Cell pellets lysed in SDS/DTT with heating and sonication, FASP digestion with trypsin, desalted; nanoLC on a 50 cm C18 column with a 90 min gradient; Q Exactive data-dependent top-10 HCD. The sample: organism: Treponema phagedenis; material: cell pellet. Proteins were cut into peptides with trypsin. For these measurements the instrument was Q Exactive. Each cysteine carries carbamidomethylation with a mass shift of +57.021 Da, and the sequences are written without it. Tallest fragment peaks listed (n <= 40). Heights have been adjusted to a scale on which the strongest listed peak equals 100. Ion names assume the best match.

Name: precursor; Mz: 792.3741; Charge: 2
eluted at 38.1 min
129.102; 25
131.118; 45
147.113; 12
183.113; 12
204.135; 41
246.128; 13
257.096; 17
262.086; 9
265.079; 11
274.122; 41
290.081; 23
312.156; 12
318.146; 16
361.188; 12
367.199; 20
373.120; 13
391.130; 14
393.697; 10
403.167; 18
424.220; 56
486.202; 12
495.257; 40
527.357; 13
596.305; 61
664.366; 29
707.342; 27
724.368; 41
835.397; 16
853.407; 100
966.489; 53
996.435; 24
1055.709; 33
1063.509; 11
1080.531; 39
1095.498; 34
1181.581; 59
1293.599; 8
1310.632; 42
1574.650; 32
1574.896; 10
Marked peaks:
147.113  y1
204.135  y2
367.199  y3
424.220  y4
495.257  y5
596.305  y6
724.368  y7
853.407  y8
966.489  y9
1080.531  y10
1181.581  y11
1310.632  y12
274.122  b2
403.167  b3
129.102  y1-18
707.342  y7-17
835.397  y8-18
1063.509  y10-17
1293.599  y12-17
486.202  b4-18
246.128  a2
262.086  int(CE-28)
290.081  int(CE)
373.120  int(CET-18)
391.130  int(CET)
Ranking:
  LCETNLEQTAGYGK 0.99
Formula: C66H106N18O25S
Monoisotopic mass: 1582.7297 Da
Precursor error: +2.5 ppm
Measured neutral mass: 1582.734 Da
Order taken from the database: L1-C2